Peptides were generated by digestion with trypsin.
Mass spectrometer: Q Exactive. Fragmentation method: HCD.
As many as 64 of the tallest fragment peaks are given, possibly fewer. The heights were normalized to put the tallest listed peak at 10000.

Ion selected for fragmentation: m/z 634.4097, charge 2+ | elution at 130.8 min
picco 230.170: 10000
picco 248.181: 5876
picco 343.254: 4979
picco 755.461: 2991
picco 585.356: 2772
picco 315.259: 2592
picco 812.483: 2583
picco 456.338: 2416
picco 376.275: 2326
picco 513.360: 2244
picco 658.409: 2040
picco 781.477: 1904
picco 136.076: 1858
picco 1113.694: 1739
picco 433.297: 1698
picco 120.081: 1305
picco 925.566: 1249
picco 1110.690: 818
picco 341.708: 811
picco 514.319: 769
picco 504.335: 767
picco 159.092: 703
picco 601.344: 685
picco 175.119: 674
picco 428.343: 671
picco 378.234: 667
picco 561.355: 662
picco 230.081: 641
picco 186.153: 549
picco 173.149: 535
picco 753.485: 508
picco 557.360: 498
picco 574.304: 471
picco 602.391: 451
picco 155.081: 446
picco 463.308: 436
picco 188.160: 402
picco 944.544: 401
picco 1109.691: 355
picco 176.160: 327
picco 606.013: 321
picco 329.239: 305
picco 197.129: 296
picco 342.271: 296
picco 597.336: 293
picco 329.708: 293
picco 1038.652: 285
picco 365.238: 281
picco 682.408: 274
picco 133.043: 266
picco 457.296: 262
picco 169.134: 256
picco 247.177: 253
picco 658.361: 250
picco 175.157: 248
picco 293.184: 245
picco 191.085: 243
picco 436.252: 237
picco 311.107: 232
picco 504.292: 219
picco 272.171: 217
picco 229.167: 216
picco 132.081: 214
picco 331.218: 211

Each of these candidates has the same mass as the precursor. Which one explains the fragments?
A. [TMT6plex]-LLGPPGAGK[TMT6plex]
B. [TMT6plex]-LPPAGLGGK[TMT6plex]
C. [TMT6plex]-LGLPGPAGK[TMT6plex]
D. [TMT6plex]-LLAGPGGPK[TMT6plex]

Option A. b and y ions matched in the spectrum: 13 for A, 4 for B, 10 for C and 5 for D.

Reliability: secure, 99%
Annotated peaks: 376.275 = y1, 433.297 = y2, 504.335 = y3, 561.355 = y4, 658.409 = y5, 329.708 = y5²⁺, 755.461 = y6, 378.234 = y6²⁺, 812.483 = y7, 925.566 = y8, 343.254 = b1, 456.338 = b2, 513.360 = b3, 315.259 = a1, 428.343 = a2, 155.081 = int. GP, 230.170 = tag ion